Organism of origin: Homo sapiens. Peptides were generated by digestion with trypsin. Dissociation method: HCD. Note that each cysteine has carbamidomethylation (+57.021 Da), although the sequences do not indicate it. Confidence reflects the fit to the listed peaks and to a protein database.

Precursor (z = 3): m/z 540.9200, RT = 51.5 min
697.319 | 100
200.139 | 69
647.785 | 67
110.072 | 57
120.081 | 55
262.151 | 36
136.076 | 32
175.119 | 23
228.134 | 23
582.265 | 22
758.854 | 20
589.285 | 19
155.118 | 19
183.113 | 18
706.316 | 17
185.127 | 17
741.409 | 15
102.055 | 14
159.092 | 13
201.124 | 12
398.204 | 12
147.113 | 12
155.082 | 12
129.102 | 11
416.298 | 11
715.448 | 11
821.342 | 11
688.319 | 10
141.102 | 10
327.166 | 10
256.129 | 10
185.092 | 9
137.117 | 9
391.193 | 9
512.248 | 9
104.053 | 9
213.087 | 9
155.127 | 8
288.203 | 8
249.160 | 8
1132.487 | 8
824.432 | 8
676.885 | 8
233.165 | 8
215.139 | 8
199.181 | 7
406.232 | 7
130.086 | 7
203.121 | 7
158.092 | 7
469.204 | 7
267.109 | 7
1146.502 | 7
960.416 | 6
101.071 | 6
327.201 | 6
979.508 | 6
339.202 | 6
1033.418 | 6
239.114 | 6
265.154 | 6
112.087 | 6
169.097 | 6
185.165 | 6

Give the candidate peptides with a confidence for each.
NLVMWRDWEESR 90%

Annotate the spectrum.
102.055	imm E
104.053	imm M
112.087	imm R-NH3
158.092	y1-NH3
159.092	imm W
175.119	y1
200.139	a2
228.134	b2
262.151	y2
327.201	b3
391.193	y3
582.265	y8++
647.785	y9++
688.319	y10-H2O++
697.319	y10++
706.316	y5
821.342	y6
960.416	y7-NH3
1146.502	y8-NH3

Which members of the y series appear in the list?
y1, y2, y3, y5, y6, y8, y9 and y10.

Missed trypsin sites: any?
The enzyme failed to cut after R6, giving a count of 1.